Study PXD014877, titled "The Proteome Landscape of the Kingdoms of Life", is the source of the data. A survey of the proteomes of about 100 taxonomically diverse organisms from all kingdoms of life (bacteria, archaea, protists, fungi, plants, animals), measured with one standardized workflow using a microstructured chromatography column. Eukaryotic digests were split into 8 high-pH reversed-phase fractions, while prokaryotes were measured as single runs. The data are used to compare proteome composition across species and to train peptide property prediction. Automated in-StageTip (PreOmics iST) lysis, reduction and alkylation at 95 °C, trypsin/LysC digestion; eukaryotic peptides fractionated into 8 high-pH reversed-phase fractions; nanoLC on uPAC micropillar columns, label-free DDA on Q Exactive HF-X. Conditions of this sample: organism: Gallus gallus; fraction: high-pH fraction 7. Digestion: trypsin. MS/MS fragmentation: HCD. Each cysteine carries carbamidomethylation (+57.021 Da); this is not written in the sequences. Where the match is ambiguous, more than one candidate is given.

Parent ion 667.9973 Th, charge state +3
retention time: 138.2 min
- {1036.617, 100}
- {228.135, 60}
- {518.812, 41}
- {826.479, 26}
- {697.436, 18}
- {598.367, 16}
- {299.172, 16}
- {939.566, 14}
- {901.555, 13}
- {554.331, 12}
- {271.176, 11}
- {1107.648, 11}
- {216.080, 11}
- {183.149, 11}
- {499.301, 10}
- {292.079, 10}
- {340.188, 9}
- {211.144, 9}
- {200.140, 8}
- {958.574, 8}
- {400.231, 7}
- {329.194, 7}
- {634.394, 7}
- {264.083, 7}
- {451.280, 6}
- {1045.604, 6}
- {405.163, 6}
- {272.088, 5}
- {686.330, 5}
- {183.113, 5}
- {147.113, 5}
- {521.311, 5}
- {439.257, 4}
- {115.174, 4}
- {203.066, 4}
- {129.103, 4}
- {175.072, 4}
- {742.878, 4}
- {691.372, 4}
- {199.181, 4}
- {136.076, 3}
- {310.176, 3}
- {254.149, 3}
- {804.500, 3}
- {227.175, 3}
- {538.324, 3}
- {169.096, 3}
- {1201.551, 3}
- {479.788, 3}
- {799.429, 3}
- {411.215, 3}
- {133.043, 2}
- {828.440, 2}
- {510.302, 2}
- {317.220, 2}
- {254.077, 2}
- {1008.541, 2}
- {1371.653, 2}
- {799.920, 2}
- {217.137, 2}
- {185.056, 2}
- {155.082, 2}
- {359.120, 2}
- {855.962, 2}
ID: CMILIGIDEEHGPQVYK
Assignment confidence: 90%
Modified residues: only the fixed ones
Calculated monoisotopic mass: 2000.9700 Da
Mass error: +0.1 ppm
Bonds covered: 9 of 16
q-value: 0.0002
Protein match: Proteasome subunit alpha type (PSMA6, A0A8V0XRD5)
Location: 137-153
Organism: Gallus gallus
Fragment annotation:
- {1036.617, 100} (?)
- {228.135, 60} (?)
- {518.812, 41} (?)
- {826.479, 26} (?)
- {697.436, 18} (?)
- {598.367, 16} (?)
- {299.172, 16} (?)
- {939.566, 14} (?)
- {901.555, 13} (?)
- {554.331, 12} (?)
- {271.176, 11} (?)
- {1107.648, 11} (?)
- {216.080, 11} (?)
- {183.149, 11} (?)
- {499.301, 10} (?)
- {292.079, 10} (b2)
- {340.188, 9} (?)
- {211.144, 9} (?)
- {200.140, 8} (?)
- {958.574, 8} (?)
- {400.231, 7} (?)
- {329.194, 7} (?)
- {634.394, 7} (?)
- {264.083, 7} (a2)
- {451.280, 6} (?)
- {1045.604, 6} (?)
- {405.163, 6} (b3)
- {272.088, 5} (?)
- {686.330, 5} (y12^2+)
- {183.113, 5} (?)
- {147.113, 5} (y1)
- {521.311, 5} (?)
- {439.257, 4} (?)
- {115.174, 4} (?)
- {203.066, 4} (?)
- {129.103, 4} (y1-H2O)
- {175.072, 4} (?)
- {742.878, 4} (y13^2+)
- {691.372, 4} (y6)
- {199.181, 4} (?)
- {136.076, 3} (Imm-Y)
- {310.176, 3} (y2)
- {254.149, 3} (?)
- {804.500, 3} (?)
- {227.175, 3} (?)
- {538.324, 3} (?)
- {169.096, 3} (?)
- {1201.551, 3} (y10)
- {479.788, 3} (?)
- {799.429, 3} (?)
- {411.215, 3} (?)
- {133.043, 2} (a1)
- {828.440, 2} (y7)
- {510.302, 2} (?)
- {317.220, 2} (?)
- {254.077, 2} (?)
- {1008.541, 2} (?)
- {1371.653, 2} (y12)
- {799.920, 2} (?)
- {217.137, 2} (?)
- {185.056, 2} (?)
- {155.082, 2} (?)
- {359.120, 2} (?)
- {855.962, 2} (y15^2+)